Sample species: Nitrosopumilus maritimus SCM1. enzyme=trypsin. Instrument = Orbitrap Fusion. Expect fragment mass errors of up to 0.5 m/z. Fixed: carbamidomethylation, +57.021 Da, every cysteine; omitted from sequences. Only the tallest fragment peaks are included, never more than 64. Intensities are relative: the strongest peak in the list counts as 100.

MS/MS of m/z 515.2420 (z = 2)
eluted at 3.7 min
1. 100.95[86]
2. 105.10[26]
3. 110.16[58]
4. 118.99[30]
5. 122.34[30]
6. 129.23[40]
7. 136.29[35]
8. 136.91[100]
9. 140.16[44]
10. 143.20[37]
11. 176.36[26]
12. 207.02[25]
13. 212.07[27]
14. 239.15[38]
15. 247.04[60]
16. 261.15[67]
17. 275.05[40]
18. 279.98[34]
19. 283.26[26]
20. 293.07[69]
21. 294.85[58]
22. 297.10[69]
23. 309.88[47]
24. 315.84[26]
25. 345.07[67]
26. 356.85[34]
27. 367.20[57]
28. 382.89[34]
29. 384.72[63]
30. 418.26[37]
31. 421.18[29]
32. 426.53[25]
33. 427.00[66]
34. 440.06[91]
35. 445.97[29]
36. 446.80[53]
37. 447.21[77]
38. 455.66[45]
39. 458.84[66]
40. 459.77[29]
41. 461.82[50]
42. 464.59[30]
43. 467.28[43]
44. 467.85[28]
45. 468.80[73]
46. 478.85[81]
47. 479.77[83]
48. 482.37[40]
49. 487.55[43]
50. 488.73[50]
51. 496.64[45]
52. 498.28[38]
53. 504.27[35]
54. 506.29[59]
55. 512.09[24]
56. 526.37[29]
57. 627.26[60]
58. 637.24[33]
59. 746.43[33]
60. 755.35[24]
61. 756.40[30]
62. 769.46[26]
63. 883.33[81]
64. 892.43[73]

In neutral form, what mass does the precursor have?
Using (m/z − 1.00728) × 2, the mass is 1028.469 Da.

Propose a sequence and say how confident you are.
- HHQTYTDK - confident, 99%

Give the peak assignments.
y4 = 526.37, y5 = 627.26, y6 = 755.35, y7 = 892.43, y7++ = 446.80, b2 = 275.05, b4 = 504.27, b7 = 883.33, a2 = 247.04, p-H2O++ = 506.29, imm Y = 136.29

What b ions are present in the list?
b2, b4 and b7.

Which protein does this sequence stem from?
Superoxide dismutase (Nmar_0394, A9A591), residues 32 to 39.

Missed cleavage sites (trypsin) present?
There are none.